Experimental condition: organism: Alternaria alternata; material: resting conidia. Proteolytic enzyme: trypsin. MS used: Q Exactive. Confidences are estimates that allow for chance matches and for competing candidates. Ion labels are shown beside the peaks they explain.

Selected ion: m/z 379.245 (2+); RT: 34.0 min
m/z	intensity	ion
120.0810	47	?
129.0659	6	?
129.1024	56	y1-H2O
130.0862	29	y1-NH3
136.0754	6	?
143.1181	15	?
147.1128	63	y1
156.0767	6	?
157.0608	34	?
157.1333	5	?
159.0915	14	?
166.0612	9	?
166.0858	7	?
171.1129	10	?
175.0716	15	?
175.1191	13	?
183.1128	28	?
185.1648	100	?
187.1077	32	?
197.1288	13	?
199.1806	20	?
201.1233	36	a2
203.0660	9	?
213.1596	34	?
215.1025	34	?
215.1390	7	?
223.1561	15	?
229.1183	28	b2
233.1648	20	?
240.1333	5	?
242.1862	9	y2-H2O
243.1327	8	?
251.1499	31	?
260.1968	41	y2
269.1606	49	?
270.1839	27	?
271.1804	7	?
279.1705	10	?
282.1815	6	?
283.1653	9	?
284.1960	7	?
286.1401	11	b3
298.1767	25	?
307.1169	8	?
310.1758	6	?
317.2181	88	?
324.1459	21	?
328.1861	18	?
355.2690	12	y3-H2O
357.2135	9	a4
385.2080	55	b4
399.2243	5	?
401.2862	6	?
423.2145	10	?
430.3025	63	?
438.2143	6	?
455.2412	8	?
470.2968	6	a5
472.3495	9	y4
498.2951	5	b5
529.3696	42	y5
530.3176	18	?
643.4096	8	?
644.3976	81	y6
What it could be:
1. IDGVLLK [0.35]
2. IDGVLIK [0.35]
3. IDGLVLK [0.20]